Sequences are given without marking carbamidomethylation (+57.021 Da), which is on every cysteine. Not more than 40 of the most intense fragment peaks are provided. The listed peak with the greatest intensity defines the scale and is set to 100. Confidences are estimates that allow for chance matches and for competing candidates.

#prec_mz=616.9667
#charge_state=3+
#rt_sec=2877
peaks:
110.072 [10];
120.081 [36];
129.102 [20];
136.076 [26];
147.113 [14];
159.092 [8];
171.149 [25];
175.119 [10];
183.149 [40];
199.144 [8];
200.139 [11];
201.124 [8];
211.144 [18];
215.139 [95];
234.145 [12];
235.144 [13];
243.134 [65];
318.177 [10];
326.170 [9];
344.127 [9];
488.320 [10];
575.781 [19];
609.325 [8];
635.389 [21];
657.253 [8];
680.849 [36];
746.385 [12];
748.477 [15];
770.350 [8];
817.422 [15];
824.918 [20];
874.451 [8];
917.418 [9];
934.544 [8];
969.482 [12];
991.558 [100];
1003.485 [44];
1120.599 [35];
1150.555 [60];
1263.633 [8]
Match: LEMDPIFGEAHDFLSK (0.99)
Modifications: none; Theoretical neutral mass: 1847.8764 Da; Share of listed intensity explained: 60%; Bond coverage: 10 of 15; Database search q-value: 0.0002; Observed mass: 1847.878 Da; Peptide ends: one end was not made by the enzyme; Order not fixed by the main ion series: L1-E2, M3-D4, G8-E9, D12-L14
Fragment ions: [(110.072, "imm. H"), (120.081, "imm. F"), (129.102, "y1-18"), (147.113, "y1"), (183.149, "PI-28 internal"), (201.124, "LS internal"), (211.144, "PI internal"), (215.139, "a2"), (234.145, "y2"), (243.134, "b2"), (326.170, "DPI internal"), (344.127, "MDP internal"), (575.781, "y10(2+)"), (609.325, "y5"), (680.849, "y12(2+)"), (746.385, "y6"), (817.422, "y7"), (1003.485, "y9"), (1150.555, "y10"), (1263.633, "y11")]

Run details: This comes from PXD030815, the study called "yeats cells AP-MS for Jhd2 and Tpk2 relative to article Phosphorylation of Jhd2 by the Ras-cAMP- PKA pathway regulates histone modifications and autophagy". Species sampled: Saccharomyces cerevisiae. Digestion was done with trypsin. Instrument used: Q Exactive HF. Fragmentation used: HCD.